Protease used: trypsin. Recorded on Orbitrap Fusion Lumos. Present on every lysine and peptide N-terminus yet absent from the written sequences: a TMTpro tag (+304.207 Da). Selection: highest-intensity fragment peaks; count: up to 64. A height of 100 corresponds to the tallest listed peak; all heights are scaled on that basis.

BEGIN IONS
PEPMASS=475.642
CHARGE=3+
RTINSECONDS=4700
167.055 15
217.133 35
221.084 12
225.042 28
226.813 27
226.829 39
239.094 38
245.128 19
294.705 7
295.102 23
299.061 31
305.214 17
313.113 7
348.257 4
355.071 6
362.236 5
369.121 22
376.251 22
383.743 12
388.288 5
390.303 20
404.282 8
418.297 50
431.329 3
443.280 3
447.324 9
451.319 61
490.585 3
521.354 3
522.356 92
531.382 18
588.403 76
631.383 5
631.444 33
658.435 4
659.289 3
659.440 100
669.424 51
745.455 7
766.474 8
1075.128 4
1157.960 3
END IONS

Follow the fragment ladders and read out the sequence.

At charge 3+, a precursor m/z of 475.642 gives a neutral mass of 1423.904 Da.

In the y series, reading runs from the C-terminus and begins at water plus a proton (19.018):
y1 451.319: +432.301 = K(+304.21)
y2 522.356: +71.037 = A
y3 669.424: +147.068 = F
y4 766.474: +97.050 = P
Intact peptide (MH+) less the final y ion: 658.44 = a stretch of undetermined residues

b series, read from the N-terminus, beginning at a proton (1.007):
b1 418.297: +417.290 = L/I with the terminal +304.21
b2 531.382: +113.085 = L/I
b3 588.403: +57.021 = G
b4 659.440: +71.037 = A

The peptide in the match is ILGAPFAK, at 1423.905 Da by calculation. Caveat: nothing in these steps tells L from I.

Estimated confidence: 99%
Peak annotations:
217.13	int(PF-CO)
245.13	int(PF)
305.21	tag ion
383.74	y4++
390.30	a1+
418.30	b1+
451.32	y1+
522.36	y2+
531.38	b2+
588.40	b3+
631.44	a4+
659.44	b4+
669.42	y3+
766.47	y4+